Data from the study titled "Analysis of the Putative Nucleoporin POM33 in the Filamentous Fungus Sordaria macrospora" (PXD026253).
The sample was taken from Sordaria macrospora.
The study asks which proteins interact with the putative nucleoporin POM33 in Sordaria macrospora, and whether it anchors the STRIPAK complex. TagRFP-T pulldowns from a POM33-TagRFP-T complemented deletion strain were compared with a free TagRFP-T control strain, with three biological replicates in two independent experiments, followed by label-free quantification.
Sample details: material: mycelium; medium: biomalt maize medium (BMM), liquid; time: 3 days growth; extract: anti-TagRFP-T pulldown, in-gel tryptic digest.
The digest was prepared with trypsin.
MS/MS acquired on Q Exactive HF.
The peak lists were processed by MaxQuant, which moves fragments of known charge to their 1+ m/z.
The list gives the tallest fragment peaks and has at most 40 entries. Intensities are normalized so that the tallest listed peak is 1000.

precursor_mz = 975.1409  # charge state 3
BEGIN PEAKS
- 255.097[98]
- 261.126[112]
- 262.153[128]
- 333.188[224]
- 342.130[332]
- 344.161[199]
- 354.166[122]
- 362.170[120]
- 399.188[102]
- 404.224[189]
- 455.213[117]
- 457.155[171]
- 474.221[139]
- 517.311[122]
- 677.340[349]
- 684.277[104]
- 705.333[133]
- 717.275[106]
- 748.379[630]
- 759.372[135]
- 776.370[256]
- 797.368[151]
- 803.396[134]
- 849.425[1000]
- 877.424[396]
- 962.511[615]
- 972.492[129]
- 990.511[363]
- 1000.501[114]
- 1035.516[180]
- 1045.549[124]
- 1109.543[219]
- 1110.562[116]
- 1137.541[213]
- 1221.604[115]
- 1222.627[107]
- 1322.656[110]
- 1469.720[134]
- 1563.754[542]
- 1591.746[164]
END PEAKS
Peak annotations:
- y2+ +SR, 262.153
- y3+ +A, 333.188
- y4+ +A, 404.224
- y5+ +L, 517.311
- y6+ +C(+57.02), 677.340
- y7+ +A, 748.379
- y8+ +T, 849.425
- y9+ +L, 962.511
- y10+ +M(+15.99), 1109.543
- y11+ +L, 1222.627
- y14+ +PED, 1563.754
- y10-CH4SO+, 1045.549
- b9-H2O+, 1000.501
- PY internal, 261.126
- DPE internal, 342.130
- PYT-H2O internal, 344.161
- PYT internal, 362.170
- PEDL internal, 455.213
- DPED internal, 457.155
Candidate: (+27.99)-LSLSEPYTVAGVDPEDLM(+15.99)LTAC(+57.02)LAASR, very low, 15%; LS(+27.99)LSEPYTVAGVDPEDLM(+15.99)LTAC(+57.02)LAASR, very low, 10%; LSLS(+27.99)EPYTVAGVDPEDLM(+15.99)LTAC(+57.02)LAASR, very low, 10%
These differ only in where the modification sits.
Measured neutral mass: 2922.401 Da